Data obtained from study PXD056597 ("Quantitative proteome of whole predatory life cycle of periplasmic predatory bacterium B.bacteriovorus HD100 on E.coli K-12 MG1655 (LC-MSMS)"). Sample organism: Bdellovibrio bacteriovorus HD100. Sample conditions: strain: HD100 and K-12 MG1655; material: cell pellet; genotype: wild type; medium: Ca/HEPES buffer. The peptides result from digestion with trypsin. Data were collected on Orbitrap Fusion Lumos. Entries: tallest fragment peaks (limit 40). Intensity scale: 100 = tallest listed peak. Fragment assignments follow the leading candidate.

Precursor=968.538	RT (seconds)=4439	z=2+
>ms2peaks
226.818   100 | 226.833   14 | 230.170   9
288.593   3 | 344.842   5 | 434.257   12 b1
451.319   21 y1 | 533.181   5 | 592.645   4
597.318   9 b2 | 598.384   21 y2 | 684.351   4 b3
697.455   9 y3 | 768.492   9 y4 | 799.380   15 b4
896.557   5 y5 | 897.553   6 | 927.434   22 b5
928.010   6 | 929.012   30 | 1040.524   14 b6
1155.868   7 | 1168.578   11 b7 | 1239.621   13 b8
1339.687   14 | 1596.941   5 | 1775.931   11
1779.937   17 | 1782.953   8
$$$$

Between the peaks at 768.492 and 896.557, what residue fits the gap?
For a gap of 128.065, the match is glutamine (Q), with residue mass 128.059.

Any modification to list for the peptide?
Yes, record a TMTpro tag on the N-terminus and a TMTpro tag on K11.

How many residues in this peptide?
Length: 11 residues.

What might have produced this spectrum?
[+304.2071]-EYSDQIQAVFK[+304.2071]
Confidence: almost certain, 99%

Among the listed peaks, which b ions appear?
b1, b2, b3, b4, b5, b6, b7 and b8.

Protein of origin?
Uncharacterized protein (Bd2087, Q6MLC5), residues 17 to 27.